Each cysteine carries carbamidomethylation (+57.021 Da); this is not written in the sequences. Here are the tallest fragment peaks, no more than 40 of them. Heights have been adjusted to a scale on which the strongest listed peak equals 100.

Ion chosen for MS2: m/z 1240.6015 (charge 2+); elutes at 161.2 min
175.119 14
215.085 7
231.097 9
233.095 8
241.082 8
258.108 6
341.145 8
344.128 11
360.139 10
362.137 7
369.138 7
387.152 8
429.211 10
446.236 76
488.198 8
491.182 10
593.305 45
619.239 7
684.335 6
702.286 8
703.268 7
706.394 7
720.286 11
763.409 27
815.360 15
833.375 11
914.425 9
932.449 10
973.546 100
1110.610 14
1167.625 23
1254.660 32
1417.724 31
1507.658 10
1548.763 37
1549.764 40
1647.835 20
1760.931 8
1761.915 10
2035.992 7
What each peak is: {"175.12": "y1 +R", "446.24": "y4 +PSS", "593.31": "y5 +F", "706.39": "y6 +L", "763.41": "y7 +G", "973.55": "y9 +PL", "1110.61": "y10 +H", "1167.63": "y11 +G", "1254.66": "y12 +S", "1417.72": "y13 +Y", "1548.76": "y14 +M", "1647.84": "y15 +V", "1760.93": "y16 +L", "233.10": "b2 +MT", "362.14": "b3 +E", "491.18": "b4 +E", "619.24": "b5 +Q", "720.29": "b6 +T", "833.38": "b7 +L", "1507.66": "b13", "429.21": "y4-NH3", "215.09": "b2-H2O", "344.13": "b3-H2O", "703.27": "b6-NH3", "815.36": "b7-H2O", "914.43": "b8-H2O", "231.10": "internal TE", "258.11": "internal EQ", "360.14": "internal TEE", "369.14": "internal EEQ-H2O", "387.15": "internal EEQ", "488.20": "internal TEEQ", "1549.76": "y14 M+1"}
Potential peptides:
1. MTEEQTLVMYSGHPLGLFPSSR, near certain, 99%
PTMs: none | Monoisotopic mass: 2479.1876 Da | Bonds covered: 17 of 21 | Protein: Urocanate hydratase (UROC1, Q96N76) | Residues: 148-169 | Organism: Homo sapiens | Observed mass: 2479.188 Da | Residues the ladder does not order: M1-T2, P14-L15, P19-S21

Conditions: The sample analysed here came from Homo sapiens. Enzyme used for proteolysis: trypsin. Fragmented using HCD.